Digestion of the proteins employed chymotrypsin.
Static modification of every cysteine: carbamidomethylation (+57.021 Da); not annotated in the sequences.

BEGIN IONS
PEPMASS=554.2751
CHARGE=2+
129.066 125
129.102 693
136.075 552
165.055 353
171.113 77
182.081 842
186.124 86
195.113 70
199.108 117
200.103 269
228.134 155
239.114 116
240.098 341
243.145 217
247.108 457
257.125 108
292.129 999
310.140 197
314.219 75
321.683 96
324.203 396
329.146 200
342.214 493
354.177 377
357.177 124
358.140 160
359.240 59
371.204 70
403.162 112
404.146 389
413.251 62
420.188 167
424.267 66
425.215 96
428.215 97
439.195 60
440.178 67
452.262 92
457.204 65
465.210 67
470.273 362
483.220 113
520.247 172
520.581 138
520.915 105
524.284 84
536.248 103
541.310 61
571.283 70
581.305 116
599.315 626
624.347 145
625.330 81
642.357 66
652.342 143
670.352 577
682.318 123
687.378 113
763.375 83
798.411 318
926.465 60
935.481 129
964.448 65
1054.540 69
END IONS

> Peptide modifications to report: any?
No modifications to list.

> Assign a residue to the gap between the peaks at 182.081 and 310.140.
The peaks are 128.059 apart, matching glutamine (Q) with residue mass 128.059.

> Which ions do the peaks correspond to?
y2-H2O (292.129), y1 (182.081), b6 (599.315), b7 (670.352), Y immonium (136.075), b4 (342.214), b4-H2O (324.203), b5 (470.273), b8 (798.411), b3 (243.145), internal-QEA (329.146), y2 (310.140), y3-H2O (420.188), b7-H2O (652.342), internal-VQE (357.177), b6-H2O (581.305), internal-VQEA (428.215), b5-H2O (452.262), a4 (314.219), a7 (642.357), internal-QEAQ (457.204), internal-GKVQ (413.251), b9 (926.465)

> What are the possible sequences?
GGKVQEAQQY
How sure: 99%

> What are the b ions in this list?
b3, b4, b5, b6, b7, b8 and b9.

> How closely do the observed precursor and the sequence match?
Calculated m/z: 554.2751; error: 0.0 ppm.

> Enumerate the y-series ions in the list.
y1 and y2.

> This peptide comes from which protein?
Methyltransferase-like protein 17, mitochondrial (metl-17, A0A8D9I604), residues 138 to 147.